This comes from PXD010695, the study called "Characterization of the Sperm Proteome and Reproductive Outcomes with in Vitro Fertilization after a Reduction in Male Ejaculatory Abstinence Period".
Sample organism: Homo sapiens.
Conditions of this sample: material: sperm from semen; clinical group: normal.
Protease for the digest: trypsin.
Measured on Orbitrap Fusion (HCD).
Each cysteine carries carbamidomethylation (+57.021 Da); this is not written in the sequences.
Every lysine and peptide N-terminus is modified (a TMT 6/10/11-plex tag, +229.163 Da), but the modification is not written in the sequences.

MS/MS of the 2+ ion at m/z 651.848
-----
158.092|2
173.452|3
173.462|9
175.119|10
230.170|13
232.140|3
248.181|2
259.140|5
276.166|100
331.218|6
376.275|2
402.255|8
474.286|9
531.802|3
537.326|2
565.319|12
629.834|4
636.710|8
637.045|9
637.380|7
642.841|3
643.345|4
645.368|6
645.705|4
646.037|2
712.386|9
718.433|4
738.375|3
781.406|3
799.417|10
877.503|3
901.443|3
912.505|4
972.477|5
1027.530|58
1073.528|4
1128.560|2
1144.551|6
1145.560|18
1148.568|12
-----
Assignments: y1 = 175.119 | y2 = 276.166 | y6 = 738.375 | y7 = 901.443 | y8 = 972.477 | b1 = 331.218 | b2 = 402.255 | b3 = 565.319 | b4 = 712.386 | b5 = 799.417 | b6 = 912.505 | b7 = 1027.530 | y1-NH3 = 158.092 | y2-NH3 = 259.140 | b5-H2O = 781.406 | a3 = 537.326 | prec-H2O++ = 642.841 | intact tag = 230.170 | prec-H2O++ M+1 = 643.345
Best hit: TAYFSLDTR 99%
Elemental formula: C56[13C]4H92N13[15N]O18; Theoretical neutral mass: 1301.6819 Da; Source protein: Cadherin-1 (CDH1, P12830); Organism: Homo sapiens; Stretches of unproven order: none